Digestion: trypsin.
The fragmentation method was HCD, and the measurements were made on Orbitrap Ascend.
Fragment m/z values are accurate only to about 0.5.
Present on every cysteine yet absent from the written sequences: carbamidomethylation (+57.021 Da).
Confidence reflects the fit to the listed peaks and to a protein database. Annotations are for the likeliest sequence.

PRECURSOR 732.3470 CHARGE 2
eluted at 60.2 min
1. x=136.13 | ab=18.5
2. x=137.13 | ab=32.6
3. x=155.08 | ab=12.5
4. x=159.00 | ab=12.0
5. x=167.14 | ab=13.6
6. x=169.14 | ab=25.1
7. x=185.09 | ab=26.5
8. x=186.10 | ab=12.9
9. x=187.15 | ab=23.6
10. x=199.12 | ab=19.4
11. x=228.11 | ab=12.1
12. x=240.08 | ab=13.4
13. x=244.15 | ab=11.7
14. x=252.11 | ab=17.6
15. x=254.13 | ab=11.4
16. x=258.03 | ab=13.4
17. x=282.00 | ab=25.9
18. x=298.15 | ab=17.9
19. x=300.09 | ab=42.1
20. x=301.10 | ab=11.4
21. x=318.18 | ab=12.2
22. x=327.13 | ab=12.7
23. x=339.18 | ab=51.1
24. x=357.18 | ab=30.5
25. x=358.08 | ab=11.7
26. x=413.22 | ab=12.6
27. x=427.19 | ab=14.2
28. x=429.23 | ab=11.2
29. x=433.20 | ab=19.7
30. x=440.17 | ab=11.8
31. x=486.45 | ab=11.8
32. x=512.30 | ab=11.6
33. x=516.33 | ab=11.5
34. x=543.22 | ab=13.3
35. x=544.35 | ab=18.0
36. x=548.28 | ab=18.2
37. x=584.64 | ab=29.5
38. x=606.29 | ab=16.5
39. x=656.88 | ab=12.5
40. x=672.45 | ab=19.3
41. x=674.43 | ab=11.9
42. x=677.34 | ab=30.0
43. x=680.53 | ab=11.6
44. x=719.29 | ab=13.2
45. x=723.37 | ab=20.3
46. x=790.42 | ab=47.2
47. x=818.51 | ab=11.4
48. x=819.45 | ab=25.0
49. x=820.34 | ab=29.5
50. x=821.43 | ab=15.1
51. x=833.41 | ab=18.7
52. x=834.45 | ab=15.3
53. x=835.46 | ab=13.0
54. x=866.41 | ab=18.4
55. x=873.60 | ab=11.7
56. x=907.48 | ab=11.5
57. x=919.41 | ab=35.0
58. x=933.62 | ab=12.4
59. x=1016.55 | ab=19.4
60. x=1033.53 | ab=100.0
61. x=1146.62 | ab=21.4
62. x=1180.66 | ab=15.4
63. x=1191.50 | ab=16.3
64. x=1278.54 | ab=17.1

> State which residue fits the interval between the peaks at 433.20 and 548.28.
The gap is 115.08, which matches aspartate (D), residue mass 115.03.

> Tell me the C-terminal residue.
R = arginine.

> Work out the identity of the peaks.
185.09 y1
433.20 y3
548.28 y4
677.34 y5
790.42 y6
919.41 y7
1033.53 y8
1146.62 y9
318.18 b3
674.43 b6
167.14 y1-18
199.12 b2-18
300.09 b3-18
413.22 b4-18
723.37 prec-18^2

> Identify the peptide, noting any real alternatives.
DTTINEIEDTFR[Label:13C(6)15N(4)] [firm, 99%]

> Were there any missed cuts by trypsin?
None.